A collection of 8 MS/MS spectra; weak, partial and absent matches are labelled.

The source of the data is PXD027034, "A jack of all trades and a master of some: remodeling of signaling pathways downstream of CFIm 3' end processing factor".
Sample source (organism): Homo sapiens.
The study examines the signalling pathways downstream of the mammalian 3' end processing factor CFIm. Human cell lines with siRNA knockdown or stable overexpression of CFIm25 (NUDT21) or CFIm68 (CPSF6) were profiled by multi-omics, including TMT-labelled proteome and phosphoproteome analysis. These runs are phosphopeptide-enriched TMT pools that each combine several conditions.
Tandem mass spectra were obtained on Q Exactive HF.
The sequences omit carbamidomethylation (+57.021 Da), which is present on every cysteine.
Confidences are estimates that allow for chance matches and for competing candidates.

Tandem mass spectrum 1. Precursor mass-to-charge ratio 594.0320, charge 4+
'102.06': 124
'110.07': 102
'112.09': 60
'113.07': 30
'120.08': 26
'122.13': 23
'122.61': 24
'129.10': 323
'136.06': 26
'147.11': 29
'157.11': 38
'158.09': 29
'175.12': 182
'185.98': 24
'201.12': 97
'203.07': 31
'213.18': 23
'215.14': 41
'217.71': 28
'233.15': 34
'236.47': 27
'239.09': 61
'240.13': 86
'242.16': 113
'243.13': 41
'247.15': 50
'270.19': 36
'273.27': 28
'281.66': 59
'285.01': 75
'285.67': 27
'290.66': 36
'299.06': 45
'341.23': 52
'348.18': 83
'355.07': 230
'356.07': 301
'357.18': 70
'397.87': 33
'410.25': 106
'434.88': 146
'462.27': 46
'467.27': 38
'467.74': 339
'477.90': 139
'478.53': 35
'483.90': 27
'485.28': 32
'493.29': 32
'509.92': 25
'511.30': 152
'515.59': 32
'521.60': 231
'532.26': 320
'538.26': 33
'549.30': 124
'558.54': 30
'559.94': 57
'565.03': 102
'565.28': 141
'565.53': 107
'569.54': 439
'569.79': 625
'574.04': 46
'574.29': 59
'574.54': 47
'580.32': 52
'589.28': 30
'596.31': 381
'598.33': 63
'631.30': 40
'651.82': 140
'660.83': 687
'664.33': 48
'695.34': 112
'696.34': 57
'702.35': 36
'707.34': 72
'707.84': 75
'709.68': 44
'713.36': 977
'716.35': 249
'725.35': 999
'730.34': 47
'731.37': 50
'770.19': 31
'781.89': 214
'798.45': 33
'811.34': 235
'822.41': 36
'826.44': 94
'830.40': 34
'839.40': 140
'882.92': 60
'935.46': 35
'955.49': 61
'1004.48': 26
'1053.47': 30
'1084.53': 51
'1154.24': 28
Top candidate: RLAS[Phospho]TSDIEEKENRDSSSLR, medium; else RLAST[Phospho]SDIEEKENRDSSSLR, very low
The site of the modification is ambiguous.
Organism: Homo sapiens
Interpreted peaks under the best match: 102.06 immonium E; 112.09 immonium R-NH3; 157.11 y1-H2O; 158.09 y1-NH3; 175.12 y1; 201.12 internal-SL; 203.07 internal-SD; 215.14 internal-IE-CO; 243.13 internal-IE; 270.19 b2; 341.23 b3; 357.18 b7-H3PO4²⁺; 397.87 y10³⁺; 410.25 b4-H3PO4; 462.27 y4; 467.74 y8²⁺; 483.90 y12³⁺; 511.30 b5-H3PO4; 521.60 y13³⁺; 532.26 y9²⁺; 549.30 y5; 559.94 y14³⁺; 569.54 precursor-H3PO4⁴⁺; 569.79 precursor-H3PO4⁴⁺ M+1; 596.31 y10²⁺; 598.33 b6-H3PO4; 651.82 y11-H2O²⁺; 660.83 y11²⁺; 664.33 y6; 713.36 b7-H3PO4; 716.35 y12-H2O²⁺; 725.35 y12²⁺; 781.89 y13²⁺; 811.34 b7; 826.44 b8-H3PO4; 830.40 y14-H2O²⁺; 839.40 y14²⁺; 882.92 y15²⁺; 955.49 b9-H3PO4; 1053.47 b9; 1084.53 b10-H3PO4

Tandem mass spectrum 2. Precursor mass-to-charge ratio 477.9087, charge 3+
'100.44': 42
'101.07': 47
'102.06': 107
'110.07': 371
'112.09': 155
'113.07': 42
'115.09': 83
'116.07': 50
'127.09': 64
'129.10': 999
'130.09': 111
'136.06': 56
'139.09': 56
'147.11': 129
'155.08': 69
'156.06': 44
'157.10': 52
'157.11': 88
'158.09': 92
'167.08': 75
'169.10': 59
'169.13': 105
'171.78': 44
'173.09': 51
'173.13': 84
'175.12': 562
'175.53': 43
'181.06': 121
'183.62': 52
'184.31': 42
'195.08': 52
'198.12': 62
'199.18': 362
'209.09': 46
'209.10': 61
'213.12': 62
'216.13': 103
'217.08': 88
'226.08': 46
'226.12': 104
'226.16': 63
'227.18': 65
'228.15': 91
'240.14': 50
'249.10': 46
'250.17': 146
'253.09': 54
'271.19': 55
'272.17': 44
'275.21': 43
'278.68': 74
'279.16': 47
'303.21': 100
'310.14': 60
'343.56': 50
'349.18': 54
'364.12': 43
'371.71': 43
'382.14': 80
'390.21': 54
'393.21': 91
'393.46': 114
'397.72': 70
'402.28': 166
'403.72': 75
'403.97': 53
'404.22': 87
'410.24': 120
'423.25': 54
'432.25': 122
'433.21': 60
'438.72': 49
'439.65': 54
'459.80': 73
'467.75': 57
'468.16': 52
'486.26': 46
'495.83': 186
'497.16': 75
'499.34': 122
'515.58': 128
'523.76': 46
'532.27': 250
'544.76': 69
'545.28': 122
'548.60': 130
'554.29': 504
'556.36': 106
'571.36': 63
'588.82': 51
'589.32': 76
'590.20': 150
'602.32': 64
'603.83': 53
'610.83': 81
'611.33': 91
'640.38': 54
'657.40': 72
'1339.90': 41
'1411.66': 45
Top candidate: LS[Phospho]TGRGYVSQKR, low; else LSTGRGYVS[Phospho]QKR, very low; else LST[Phospho]GRGYVSQKR, very low; else LSTGRGY[Phospho]VSQKR, very low
The site of the modification is ambiguous.
Organism: Homo sapiens
Interpreted peaks under the best match: 101.07 immonium Q; 112.09 immonium R-NH3; 157.11 y1-H2O; 158.09 y1-NH3; 175.12 y1; 216.13 y3²⁺; 253.09 a2; 303.21 y2; 364.12 b3-H2O; 382.14 b3; 410.24 y7-H2O²⁺; 554.29 b6-H3PO4; 610.83 y11-H3PO4²⁺; 611.33 y11-H3PO4²⁺ M+1

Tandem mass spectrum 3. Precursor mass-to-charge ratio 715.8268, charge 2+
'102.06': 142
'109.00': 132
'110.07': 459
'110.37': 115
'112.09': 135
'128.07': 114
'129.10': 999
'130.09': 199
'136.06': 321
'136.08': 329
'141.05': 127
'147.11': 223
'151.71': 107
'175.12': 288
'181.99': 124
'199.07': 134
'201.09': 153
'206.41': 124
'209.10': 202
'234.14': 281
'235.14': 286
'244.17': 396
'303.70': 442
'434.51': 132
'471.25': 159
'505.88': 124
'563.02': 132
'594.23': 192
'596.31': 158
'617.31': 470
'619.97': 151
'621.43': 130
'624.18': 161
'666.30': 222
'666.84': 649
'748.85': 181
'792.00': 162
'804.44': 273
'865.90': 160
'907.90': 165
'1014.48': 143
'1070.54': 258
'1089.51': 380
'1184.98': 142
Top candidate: VYEHTSRFS[Phospho]PK, low; else VYEHTS[Phospho]RFSPK, very low; else VYEHT[Phospho]SRFSPK, very low
The site of the modification is ambiguous.
Organism: Homo sapiens
Interpreted peaks under the best match: 102.06 immonium E; 110.07 immonium H; 112.09 immonium R-NH3; 129.10 y1-H2O; 130.09 y1-NH3; 136.08 immonium Y; 147.11 y1; 235.14 a2; 244.17 y2; 471.25 y8-H3PO4²⁺; 594.23 b9²⁺; 617.31 y10-H3PO4²⁺; 666.30 y10²⁺; 666.84 precursor-H3PO4²⁺; 804.44 y7-H3PO4; 1070.54 y9-H3PO4; 1089.51 b9-H3PO4

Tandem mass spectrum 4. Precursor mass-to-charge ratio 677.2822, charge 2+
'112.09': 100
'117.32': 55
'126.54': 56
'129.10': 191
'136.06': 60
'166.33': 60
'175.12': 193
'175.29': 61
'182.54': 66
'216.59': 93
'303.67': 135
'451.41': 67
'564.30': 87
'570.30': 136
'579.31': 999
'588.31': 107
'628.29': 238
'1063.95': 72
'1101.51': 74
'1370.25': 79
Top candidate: not identified

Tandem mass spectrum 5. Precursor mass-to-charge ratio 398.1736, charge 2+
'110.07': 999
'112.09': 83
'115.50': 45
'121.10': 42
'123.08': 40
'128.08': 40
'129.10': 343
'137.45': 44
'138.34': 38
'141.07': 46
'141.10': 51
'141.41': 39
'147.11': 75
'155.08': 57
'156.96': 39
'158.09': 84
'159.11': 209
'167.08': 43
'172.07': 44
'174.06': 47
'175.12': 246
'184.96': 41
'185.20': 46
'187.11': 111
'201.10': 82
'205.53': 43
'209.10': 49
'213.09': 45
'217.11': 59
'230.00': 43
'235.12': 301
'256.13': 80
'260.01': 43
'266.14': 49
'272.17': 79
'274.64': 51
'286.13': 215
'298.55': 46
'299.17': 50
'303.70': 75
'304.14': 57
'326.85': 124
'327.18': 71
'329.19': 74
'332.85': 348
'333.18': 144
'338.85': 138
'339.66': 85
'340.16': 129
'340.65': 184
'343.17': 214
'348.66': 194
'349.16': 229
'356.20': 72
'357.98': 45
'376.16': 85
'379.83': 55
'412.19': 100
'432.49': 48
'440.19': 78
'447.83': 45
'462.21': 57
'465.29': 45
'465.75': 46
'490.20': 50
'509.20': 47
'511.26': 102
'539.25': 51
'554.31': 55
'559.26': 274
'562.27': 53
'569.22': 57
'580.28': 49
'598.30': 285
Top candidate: VGEAS[Phospho]PR, fairly high; else GEVT[Phospho]GPR, very low
Theoretical neutral mass: 794.3324 Da | Explained intensity: 17%
Interpreted peaks under the best match: 112.09 immonium R-NH3; 129.10 a2; 158.09 y1-NH3; 175.12 y1; 272.17 y2; 286.13 b3; 598.30 y6-H3PO4

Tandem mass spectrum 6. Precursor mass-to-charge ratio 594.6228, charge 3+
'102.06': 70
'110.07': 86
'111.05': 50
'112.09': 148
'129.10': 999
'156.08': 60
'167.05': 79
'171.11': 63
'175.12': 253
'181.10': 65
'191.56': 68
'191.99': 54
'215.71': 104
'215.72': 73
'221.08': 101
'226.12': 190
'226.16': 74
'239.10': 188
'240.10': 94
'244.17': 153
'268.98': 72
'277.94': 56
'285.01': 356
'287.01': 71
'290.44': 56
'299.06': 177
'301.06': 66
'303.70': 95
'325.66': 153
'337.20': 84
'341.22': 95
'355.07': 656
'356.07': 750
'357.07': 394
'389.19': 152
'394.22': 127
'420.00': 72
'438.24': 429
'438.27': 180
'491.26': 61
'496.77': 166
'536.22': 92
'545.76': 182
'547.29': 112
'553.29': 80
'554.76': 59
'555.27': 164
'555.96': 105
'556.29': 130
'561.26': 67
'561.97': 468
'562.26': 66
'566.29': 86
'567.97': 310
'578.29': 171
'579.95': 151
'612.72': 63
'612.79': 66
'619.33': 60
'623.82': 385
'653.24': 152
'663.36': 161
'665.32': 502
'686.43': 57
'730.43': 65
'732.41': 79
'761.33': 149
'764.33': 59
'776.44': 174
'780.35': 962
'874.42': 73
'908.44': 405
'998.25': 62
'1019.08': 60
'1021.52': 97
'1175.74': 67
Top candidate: T[Phospho]PRTPQLKDSSQTSR, medium; else TPRT[Phospho]PQLKDSSQTSR, very low
The site of the modification is ambiguous.
Organism: Homo sapiens
Interpreted peaks under the best match: 112.09 immonium R-NH3; 175.12 y1; 181.10 b2-H3PO4; 337.20 b3-H3PO4; 438.24 b4-H3PO4; 491.26 y4; 536.22 b4; 561.26 y5-NH3; 561.97 precursor-H3PO4³⁺; 566.29 y10-H2O²⁺; 578.29 y5; 623.82 y11²⁺; 663.36 b6-H3PO4; 665.32 y6; 761.33 b6; 776.44 b7-H3PO4; 780.35 y7; 874.42 b7; 908.44 y8; 1021.52 y9

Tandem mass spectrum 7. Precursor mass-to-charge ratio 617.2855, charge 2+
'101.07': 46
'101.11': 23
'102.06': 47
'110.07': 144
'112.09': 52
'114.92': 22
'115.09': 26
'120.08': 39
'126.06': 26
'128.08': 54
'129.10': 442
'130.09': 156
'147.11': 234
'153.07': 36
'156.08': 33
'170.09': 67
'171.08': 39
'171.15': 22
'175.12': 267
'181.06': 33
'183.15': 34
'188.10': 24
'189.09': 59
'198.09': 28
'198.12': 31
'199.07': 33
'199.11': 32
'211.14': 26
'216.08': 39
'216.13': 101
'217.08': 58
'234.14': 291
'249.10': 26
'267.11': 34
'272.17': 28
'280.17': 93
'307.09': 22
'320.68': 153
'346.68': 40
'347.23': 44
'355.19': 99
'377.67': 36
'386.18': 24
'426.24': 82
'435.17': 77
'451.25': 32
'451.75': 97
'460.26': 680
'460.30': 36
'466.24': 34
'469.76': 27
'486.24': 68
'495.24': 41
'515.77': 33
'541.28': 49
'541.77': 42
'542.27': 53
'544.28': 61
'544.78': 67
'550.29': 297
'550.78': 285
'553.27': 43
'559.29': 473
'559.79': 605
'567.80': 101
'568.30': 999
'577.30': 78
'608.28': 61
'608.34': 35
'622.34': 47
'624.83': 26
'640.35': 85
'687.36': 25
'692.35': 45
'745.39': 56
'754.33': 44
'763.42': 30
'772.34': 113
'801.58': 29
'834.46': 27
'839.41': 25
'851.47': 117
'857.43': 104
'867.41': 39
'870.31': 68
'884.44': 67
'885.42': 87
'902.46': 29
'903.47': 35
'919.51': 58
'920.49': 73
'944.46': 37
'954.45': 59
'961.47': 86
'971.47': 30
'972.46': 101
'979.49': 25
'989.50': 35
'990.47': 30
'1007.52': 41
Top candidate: QSS[Phospho]SRFNLSK, medium; else QS[Phospho]SSRFNLSK, very low
The site of the modification is ambiguous.
Organism: Homo sapiens
Interpreted peaks under the best match: 101.07 a1; 101.11 immonium K; 112.09 immonium R-NH3; 120.08 immonium F; 129.10 y1-H2O; 130.09 y1-NH3; 147.11 y1; 188.10 a2; 198.09 b2-H2O; 199.07 b2-NH3; 216.13 y2-H2O; 234.14 y2; 347.23 y3; 426.24 y7²⁺; 435.17 b7-H2O²⁺; 495.24 b9-H3PO4²⁺; 568.30 precursor-H3PO4²⁺; 608.28 precursor-H2O²⁺; 608.34 y5; 851.47 y7; 870.31 b7-NH3; 920.49 y8-H3PO4; 1007.52 y9-H3PO4

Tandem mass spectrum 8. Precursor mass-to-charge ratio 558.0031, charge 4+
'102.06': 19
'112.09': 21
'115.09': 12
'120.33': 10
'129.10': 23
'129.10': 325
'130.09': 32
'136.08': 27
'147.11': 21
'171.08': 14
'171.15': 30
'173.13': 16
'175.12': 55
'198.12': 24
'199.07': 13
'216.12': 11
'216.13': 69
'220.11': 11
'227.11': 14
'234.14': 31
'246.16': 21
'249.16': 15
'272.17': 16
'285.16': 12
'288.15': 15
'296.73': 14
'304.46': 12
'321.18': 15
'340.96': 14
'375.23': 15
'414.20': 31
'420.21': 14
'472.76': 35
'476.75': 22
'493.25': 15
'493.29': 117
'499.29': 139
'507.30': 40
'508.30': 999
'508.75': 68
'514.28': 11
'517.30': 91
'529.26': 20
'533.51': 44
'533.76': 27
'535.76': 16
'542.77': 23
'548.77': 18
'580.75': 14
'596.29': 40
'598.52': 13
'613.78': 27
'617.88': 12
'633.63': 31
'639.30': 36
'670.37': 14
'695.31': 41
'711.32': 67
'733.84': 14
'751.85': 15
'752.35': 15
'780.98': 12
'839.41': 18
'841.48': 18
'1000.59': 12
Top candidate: SKS[Phospho]ESKLYNGSEKDSSTSSK, low; else S[Phospho]KSESKLYNGSEKDSSTSSK, low; else SKSES[Phospho]KLYNGSEKDSSTSSK, very low
The site of the modification is ambiguous.
Organism: Homo sapiens
Interpreted peaks under the best match: 102.06 immonium E; 129.10 y1-H2O; 130.09 y1-NH3; 136.08 immonium Y; 147.11 y1; 198.12 b2-H2O; 216.13 b2; 234.14 y2; 285.16 b3-H3PO4; 321.18 y3; 414.20 b4-H3PO4; 420.21 y8²⁺; 533.51 precursor-H3PO4⁴⁺; 533.76 precursor-H3PO4⁴⁺ M+1; 596.29 y6; 613.78 y12²⁺; 695.31 y13²⁺; 711.32 y7; 751.85 y14²⁺; 752.35 y14²⁺ M+1; 839.41 y8